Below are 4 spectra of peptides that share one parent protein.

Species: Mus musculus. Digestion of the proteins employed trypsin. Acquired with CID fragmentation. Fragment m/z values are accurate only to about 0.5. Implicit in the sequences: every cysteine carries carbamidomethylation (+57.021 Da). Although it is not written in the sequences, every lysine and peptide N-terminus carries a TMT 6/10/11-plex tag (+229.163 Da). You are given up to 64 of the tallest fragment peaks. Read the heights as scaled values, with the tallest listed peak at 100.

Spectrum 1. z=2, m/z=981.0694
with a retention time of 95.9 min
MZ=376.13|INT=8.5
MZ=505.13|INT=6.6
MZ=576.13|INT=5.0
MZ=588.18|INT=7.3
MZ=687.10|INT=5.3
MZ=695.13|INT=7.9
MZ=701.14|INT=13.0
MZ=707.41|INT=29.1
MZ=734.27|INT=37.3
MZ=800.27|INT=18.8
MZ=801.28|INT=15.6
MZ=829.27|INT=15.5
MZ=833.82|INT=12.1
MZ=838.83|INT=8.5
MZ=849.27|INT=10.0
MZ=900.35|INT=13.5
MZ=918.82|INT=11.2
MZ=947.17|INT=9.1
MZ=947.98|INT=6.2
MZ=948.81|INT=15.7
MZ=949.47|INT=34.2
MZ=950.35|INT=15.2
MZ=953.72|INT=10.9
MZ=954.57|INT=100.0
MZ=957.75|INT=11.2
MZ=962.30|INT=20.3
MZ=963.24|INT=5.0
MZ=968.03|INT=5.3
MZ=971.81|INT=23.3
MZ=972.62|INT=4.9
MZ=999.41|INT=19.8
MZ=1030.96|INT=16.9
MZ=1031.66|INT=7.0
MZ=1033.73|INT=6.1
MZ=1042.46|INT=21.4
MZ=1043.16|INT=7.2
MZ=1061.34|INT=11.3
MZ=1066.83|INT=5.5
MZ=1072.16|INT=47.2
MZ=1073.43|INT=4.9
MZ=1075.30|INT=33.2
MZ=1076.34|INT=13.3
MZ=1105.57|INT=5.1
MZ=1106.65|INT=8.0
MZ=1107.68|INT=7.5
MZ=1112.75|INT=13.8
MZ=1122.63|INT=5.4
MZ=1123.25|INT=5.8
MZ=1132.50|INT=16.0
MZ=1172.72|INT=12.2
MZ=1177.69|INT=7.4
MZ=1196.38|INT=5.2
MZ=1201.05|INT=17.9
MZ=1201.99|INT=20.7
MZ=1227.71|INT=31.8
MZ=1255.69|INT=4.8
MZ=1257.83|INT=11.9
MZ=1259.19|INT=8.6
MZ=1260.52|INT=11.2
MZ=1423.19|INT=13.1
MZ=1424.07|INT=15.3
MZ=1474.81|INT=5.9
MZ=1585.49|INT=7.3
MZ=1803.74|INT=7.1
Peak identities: y1 +K (376.13) | y2 +E (505.13) | y3 +A (576.13) | y5 +SA (734.27) | y6 +D (849.27) | y7 +L (962.30) | y8 +V (1061.34) | y9 +A (1132.50) | y10 +Q (1260.52) | y11++ +L (687.10) | y12 +T (1474.81) | b4 (588.18) | b5 +L (701.14) | b6 +Q (829.27) | b7 +A (900.35) | b8 +V (999.41) | b9 +L (1112.75) | b10 +D (1227.71) | b14 (1585.49) | p-H2O++ (971.81) | y7 iso1 (963.24)
Match: GLSTLQAVLDSAAEK [high]

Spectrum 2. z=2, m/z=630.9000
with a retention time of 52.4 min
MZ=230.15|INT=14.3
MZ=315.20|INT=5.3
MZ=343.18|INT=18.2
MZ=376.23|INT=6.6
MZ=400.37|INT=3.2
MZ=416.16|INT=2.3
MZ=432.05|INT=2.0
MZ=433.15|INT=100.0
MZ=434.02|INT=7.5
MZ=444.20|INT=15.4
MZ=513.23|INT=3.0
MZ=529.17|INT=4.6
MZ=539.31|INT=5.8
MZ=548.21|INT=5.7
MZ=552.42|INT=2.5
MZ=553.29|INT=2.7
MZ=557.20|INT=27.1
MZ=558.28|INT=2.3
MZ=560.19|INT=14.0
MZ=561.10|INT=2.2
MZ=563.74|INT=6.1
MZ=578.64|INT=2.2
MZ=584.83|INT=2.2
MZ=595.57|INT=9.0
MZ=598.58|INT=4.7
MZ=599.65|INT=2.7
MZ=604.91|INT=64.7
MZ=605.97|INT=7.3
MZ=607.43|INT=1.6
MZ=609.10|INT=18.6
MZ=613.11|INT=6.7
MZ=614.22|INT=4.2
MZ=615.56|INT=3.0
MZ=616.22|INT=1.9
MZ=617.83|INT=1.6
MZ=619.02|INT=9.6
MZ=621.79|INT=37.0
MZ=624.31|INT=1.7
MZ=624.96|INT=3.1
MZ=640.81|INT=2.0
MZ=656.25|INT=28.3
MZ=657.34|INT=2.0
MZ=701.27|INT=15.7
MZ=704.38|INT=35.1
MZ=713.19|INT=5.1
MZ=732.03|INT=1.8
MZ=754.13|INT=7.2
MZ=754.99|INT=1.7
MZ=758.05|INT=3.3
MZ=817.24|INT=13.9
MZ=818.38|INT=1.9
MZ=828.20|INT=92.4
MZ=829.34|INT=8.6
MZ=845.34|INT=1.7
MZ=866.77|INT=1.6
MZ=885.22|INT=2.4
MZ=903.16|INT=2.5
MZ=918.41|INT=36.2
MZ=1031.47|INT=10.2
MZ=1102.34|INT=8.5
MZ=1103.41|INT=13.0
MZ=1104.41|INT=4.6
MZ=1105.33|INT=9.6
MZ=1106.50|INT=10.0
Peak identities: y1 +K (376.23) | y2 +G (433.15) | y3 +D (548.21) | y4 +G (604.91) | y5 +V (704.38) | y6 +I (817.24) | y7 +T (918.41) | b1 +L (343.18) | b2 +T (444.20) | b3 +I (557.20) | b4 +V (656.25) | b5 +G (713.19) | b6 +D (828.20) | b7 +G (885.22) | b3-H2O (539.31) | a1 (315.20) | a3 (529.17) | p-H2O++ (621.79) | y2 iso1 (434.02) | b3 iso1 (558.28) | y4 iso1 (605.97) | b4 iso1 (657.34) | y6 iso1 (818.38) | b6 iso1 (829.34)
Match: LTIVGDGK [high]

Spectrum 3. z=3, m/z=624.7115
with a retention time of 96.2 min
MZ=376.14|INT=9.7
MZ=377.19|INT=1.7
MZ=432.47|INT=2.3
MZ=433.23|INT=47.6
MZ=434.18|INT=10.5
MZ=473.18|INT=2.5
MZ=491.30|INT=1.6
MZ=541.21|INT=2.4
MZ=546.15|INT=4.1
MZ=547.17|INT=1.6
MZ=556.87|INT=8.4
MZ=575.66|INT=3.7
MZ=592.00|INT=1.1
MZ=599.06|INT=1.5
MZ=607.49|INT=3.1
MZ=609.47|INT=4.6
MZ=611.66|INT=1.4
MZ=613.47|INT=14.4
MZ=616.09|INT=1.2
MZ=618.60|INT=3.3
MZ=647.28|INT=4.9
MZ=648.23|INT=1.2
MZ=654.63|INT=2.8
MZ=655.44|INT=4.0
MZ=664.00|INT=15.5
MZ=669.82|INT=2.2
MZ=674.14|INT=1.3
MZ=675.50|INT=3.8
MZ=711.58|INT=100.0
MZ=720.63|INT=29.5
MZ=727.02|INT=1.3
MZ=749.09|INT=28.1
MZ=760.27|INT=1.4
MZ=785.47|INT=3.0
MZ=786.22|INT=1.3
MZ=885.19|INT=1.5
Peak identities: y1 +K (376.14) | y2 +G (433.23) | y3 +I (546.15) | y4 +T (647.28) | b8++ (556.87) | b9++ +I (613.47) | b10++ +T (664.00) | b11++ +I (720.63) | b12++ +G (749.09) | b3-NH3 (541.21) | b11-H2O++ (711.58) | y1 iso1 (377.19) | y2 iso1 (434.18) | y3 iso1 (547.17) | y4 iso1 (648.23)
Match: VNDIVDQVITIGK [high]

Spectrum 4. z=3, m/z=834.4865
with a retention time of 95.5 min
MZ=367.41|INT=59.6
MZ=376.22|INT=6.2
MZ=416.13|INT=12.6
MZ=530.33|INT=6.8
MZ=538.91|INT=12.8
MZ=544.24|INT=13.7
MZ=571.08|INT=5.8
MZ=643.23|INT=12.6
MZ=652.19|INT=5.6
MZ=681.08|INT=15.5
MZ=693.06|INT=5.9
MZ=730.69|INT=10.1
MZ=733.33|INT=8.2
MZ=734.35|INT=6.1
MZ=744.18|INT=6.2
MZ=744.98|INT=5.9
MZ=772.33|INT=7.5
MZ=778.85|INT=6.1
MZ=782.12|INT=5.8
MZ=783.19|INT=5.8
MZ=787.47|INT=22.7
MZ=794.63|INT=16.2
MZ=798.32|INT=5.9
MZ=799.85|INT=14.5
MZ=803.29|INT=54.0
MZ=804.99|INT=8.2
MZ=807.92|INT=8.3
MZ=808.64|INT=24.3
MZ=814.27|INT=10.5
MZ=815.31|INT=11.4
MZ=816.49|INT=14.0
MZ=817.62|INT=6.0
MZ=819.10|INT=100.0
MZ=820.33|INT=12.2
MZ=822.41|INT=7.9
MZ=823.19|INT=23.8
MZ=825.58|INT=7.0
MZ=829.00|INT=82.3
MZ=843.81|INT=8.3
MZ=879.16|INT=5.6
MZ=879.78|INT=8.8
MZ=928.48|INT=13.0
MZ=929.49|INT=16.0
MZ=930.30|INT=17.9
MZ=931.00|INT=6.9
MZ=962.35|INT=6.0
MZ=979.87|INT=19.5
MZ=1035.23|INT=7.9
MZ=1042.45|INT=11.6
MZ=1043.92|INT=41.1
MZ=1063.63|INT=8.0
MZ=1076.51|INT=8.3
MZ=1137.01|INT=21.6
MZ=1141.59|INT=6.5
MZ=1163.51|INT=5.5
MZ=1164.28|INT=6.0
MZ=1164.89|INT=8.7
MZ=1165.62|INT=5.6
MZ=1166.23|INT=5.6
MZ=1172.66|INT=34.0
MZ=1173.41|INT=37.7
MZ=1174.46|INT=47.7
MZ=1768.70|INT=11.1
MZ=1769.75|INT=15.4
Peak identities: y1 +K (376.22) | y2 +K (733.33) | y2++ (367.41) | y4 +ND (962.35) | y5 +N (1076.51) | y5++ (538.91) | y7++ +NI (652.19) | y8++ +G (681.08) | y9++ +V (730.69) | y11++ +IN (843.81) | y12++ +A (879.78) | y13++ +T (930.30) | y14++ +V (979.87) | y15++ +Q (1043.92) | b1 +W (416.13) | b2 +Q (544.24) | b3 +V (643.23) | b4 +T (744.18) | b5 +A (815.31) | b6 +I (928.48) | b7 +N (1042.45) | b8 +V (1141.59) | b14 (1768.70) | b15++ +K (1063.63) | y6-NH3 (1172.66) | b5-NH3 (798.32) | y10++ or a5 (787.47)
Match: WQVTAINVGNINNDKK [high]

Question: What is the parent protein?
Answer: Glutamate receptor 2 (Gria2, P23819).

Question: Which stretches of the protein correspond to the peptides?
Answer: GLSTLQAVLDSAAEK (157-171), WQVTAINVGNINNDKK (173-188), VNDIVDQVITIGK (216-228), LTIVGDGK (463-470).

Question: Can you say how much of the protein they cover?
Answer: Covered: 52 of 883 residues = 6%.